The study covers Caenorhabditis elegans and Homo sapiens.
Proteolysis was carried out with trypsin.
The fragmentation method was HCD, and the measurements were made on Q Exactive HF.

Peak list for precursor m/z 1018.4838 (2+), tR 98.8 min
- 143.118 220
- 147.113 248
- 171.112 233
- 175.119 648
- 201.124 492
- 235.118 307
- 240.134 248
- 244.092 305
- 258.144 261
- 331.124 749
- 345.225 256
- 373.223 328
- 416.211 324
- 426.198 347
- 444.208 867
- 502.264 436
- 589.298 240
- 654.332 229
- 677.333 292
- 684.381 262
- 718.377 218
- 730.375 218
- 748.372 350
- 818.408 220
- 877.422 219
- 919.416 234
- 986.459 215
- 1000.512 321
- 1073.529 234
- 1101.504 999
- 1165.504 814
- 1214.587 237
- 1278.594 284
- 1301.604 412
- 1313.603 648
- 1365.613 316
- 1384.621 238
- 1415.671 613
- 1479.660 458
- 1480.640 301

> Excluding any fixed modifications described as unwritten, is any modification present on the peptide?
Yes, modified as follows: carbamidomethylation on C10 and oxidation on M15.

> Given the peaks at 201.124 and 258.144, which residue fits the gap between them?
The step is 57.020; glycine (G) has residue mass 57.021 and matches it.

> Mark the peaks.
- y1+ +R, 175.12
- y3+ +AV, 345.23
- y6+ +GM(+15.99)Q, 677.33
- y7+ +A, 748.37
- y8+ +E, 877.42
- y10+ +C(+57.02)Q, 1165.50
- y11+ +I, 1278.59
- y12+ +S, 1365.61
- y13+ +N, 1479.66
- b2+ +IS, 201.12
- b3+ +G, 258.14
- b5+ +AD, 444.21
- y7-CH4SO+, 684.38
- y10-CH4SO+, 1101.50
- y11-CH4SO+, 1214.59
- y13-CH4SO+, 1415.67
- b3-H2O+, 240.13
- b5-H2O+, 426.20
- a5+, 416.21
- int GAD, 244.09
- int SGAD, 331.12

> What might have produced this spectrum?
ISGADINSIC(+57.02)QEAGM(+15.99)QAVR [99%]

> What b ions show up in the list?
b2, b3 and b5.

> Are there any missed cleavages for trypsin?
Missed sites: 0.

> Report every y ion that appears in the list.
y1, y3, y6, y7, y8, y10, y11, y12 and y13.

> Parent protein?
Probable 26S proteasome regulatory subunit 6B (rpt-3, P46502, Caenorhabditis elegans), residues 366 to 384.